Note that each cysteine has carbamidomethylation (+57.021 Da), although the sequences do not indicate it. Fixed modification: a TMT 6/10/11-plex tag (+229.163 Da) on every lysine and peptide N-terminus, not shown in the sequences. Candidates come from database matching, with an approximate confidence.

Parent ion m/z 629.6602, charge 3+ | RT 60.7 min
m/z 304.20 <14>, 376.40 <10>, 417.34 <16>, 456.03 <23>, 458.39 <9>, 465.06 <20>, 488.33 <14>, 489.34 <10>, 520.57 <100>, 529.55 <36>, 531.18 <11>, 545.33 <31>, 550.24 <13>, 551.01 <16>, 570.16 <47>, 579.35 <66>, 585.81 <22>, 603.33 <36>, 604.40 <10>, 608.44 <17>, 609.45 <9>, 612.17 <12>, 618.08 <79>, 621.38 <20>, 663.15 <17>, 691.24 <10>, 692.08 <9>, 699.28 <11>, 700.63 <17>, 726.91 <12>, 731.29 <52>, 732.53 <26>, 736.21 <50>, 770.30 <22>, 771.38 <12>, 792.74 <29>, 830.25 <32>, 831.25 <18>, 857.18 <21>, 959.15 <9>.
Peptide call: EVSPGAGTEVQDALER 99%
Modifications: only the fixed ones
Matched intensity: 58%
Backbone bonds with an ion: 13 of 15
Source protein: NAD(+) hydrolase SARM1 (SARM1, Q6SZW1)
Position in protein: 52-67
Protein's organism: Homo sapiens
Measured neutral mass: 1885.959 Da
Fragment annotation: b(9)-H2O(2+) 520.57, y(6) 731.29, b(13)(2+) 736.21, y(5) 603.33, b(9)(2+) 529.55, y(7) 830.25, b(3) 545.33, b(14)(2+) 792.74, b(6) 770.30, b(15)(2+) 857.18, b(8)(2+) 465.06, y(7) isotope 831.25, b(12)(2+) 700.63, y(3) 417.34, y(4) 488.33, y(2) 304.20, b(6) isotope 771.38, b(13)-H2O(2+) 726.91, y(9)(2+) 531.18, b(5) 699.28, y(5) isotope 604.40, b(2) 458.39

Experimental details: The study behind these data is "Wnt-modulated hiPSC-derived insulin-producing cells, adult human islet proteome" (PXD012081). Sample: Homo sapiens. Sample conditions: run type: fraction series; material: hiPSC-derived pancreatic endocrine cells and adult pancreatic islets (mixed in TMT pool); extract: basic pH reversed-phase peptide fraction. Digested with trypsin. Instrument: Orbitrap Fusion, CID. Expect fragment mass errors of up to 0.5 m/z.